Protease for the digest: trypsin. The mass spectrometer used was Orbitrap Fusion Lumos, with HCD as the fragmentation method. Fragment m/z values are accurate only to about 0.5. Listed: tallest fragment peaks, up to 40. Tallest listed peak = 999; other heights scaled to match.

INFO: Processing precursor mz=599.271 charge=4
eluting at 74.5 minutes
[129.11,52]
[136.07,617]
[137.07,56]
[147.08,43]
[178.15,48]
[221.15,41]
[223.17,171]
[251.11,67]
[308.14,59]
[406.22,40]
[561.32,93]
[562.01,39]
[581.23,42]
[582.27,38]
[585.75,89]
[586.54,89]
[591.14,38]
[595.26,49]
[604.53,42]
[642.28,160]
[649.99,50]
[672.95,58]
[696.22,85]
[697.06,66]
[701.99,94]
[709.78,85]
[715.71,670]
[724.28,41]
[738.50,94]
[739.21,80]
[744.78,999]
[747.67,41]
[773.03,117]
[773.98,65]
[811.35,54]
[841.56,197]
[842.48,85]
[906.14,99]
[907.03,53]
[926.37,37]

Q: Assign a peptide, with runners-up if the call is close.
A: YSGYLEHMDKPFDSNC(cam)FRK
Assignment confidence: confident, 99%

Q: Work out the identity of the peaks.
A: 129.11 = y1-H2O, 136.07 = immonium Y, 147.08 = y1, 223.17 = a2, 251.11 = b2, 308.14 = b3, 406.22 = y6²⁺, 561.32 = y13³⁺, 585.75 = y9²⁺, 642.28 = y15³⁺, 649.99 = y10²⁺, 715.71 = y17³⁺, 724.28 = y5, 738.50 = y18-H2O³⁺, 744.78 = y18³⁺, 773.03 = y12²⁺, 811.35 = y6, 841.56 = y13²⁺, 906.14 = y14²⁺, 926.37 = y7

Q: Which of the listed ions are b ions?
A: b2 and b3.

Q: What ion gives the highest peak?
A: mz=744.78; ion=y18³⁺; description=the last 18 residues (SGYLEHMDKPFDSNCFRK), charge 3+

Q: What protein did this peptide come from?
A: Inactive peptidyl-prolyl cis-trans isomerase FKBP6 (Fkbp6, Q91XW8), residues 61 to 79.